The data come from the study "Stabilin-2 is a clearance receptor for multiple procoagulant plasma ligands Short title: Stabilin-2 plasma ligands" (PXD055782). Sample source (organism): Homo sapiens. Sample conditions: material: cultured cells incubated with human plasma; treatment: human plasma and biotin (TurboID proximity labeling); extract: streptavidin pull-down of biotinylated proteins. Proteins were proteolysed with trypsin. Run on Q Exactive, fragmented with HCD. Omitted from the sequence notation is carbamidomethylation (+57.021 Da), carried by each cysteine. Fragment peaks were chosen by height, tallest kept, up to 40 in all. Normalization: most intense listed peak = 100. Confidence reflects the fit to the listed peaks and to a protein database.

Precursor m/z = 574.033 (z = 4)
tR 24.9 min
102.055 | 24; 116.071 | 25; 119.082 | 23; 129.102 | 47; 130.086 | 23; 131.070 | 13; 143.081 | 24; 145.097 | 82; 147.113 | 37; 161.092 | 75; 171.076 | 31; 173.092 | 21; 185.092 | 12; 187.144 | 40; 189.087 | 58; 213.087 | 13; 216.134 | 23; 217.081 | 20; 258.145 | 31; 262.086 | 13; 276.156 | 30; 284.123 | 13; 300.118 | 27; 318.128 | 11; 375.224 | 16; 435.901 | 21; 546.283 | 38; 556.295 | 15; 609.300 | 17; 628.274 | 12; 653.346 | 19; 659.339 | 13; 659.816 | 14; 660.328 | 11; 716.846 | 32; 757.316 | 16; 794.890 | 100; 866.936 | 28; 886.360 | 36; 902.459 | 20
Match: unassigned
Measured neutral mass: 2292.103 Da